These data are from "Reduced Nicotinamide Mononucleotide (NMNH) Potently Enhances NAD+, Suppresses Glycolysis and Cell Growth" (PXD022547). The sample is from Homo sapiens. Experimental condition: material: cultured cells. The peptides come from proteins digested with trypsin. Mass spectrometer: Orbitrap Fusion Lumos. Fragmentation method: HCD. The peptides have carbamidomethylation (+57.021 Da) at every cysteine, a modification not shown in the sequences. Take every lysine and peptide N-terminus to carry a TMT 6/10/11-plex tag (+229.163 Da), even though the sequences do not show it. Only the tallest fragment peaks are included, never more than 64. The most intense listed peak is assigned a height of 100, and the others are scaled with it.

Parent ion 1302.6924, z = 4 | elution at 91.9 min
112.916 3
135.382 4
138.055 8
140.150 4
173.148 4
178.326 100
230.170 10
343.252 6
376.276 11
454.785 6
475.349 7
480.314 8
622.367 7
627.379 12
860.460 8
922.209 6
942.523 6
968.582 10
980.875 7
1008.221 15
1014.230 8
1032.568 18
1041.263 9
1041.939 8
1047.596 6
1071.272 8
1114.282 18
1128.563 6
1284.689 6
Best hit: IHFPLATYAPVISAEKAYHEQLTVAEITNACFEPANQM[Oxidation]VK selected as M+2
Certainty: weak, 55%
Peak identities: 376.276 is y1 | 475.349 is y2 | 622.367 is y3 | 1032.568 is y7 | 343.252 is b1 | 480.314 is b2 | 627.379 is b3 | 454.785 is b6++ | 942.523 is b21+++ | 230.170 is tag ion